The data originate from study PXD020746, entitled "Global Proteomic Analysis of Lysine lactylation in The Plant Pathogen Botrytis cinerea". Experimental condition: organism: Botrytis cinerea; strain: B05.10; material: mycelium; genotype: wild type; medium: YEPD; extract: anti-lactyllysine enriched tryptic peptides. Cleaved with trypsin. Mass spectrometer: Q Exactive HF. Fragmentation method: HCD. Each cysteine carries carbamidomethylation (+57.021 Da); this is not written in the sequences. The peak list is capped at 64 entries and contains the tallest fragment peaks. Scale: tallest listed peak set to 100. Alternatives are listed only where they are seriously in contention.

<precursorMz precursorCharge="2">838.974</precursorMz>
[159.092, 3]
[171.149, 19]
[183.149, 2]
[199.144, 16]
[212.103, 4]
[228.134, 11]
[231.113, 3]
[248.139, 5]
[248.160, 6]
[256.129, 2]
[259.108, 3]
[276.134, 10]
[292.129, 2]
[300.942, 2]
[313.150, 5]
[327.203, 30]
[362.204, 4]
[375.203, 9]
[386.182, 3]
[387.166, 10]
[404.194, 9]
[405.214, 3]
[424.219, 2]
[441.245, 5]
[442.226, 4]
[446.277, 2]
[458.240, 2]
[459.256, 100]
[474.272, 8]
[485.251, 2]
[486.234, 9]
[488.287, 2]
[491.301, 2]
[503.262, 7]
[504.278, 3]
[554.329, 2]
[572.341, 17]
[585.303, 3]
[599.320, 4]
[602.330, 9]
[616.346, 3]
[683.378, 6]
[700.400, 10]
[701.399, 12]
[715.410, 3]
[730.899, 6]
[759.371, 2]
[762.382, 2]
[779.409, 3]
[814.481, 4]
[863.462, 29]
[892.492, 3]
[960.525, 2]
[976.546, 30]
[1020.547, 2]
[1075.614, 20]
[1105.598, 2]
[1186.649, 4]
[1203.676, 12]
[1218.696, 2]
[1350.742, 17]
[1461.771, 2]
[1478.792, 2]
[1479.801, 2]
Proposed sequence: VVQFQVLYQIPNTK, probability 99%
Mods: none
Elemental formula: C79H125N19O21
Intensity explained: 86%
Precursor neutral mass: 1675.933 Da
Fragment assignments:
[159.092, 3] (none)
[171.149, 19] (a2+)
[183.149, 2] (none)
[199.144, 16] (b2+)
[212.103, 4] (PN internal)
[228.134, 11] (VQ internal)
[231.113, 3] (none)
[248.139, 5] (QF-CO internal)
[248.160, 6] (y2+)
[256.129, 2] (none)
[259.108, 3] (none)
[276.134, 10] (QF internal)
[292.129, 2] (YQ internal)
[300.942, 2] (none)
[313.150, 5] (PNT internal)
[327.203, 30] (b3+)
[362.204, 4] (y3+)
[375.203, 9] (VQF internal)
[386.182, 3] (none)
[387.166, 10] (none)
[404.194, 9] (QFQ internal)
[405.214, 3] (LYQ internal)
[424.219, 2] (none)
[441.245, 5] (y4-H2O+)
[442.226, 4] (y4-NH3+)
[446.277, 2] (a4+)
[458.240, 2] (none)
[459.256, 100] (y4+)
[474.272, 8] (b4+)
[485.251, 2] (none)
[486.234, 9] (none)
[488.287, 2] (FQVL internal)
[491.301, 2] (none)
[503.262, 7] (VQFQ internal)
[504.278, 3] (QVLY internal)
[554.329, 2] (y5-H2O+)
[572.341, 17] (y5+)
[585.303, 3] (b5-NH3+)
[599.320, 4] (none)
[602.330, 9] (b5+)
[616.346, 3] (none)
[683.378, 6] (none)
[700.400, 10] (y6+)
[701.399, 12] (b6+)
[715.410, 3] (none)
[730.899, 6] (y12-H2O++)
[759.371, 2] (none)
[762.382, 2] (none)
[779.409, 3] (none)
[814.481, 4] (b7+)
[863.462, 29] (y7+)
[892.492, 3] (none)
[960.525, 2] (b8-NH3+)
[976.546, 30] (y8+)
[1020.547, 2] (none)
[1075.614, 20] (y9+)
[1105.598, 2] (b9+)
[1186.649, 4] (y10-NH3+)
[1203.676, 12] (y10+)
[1218.696, 2] (b10+)
[1350.742, 17] (y11+)
[1461.771, 2] (y12-NH3+)
[1478.792, 2] (y12+)
[1479.801, 2] (y12+ isotope)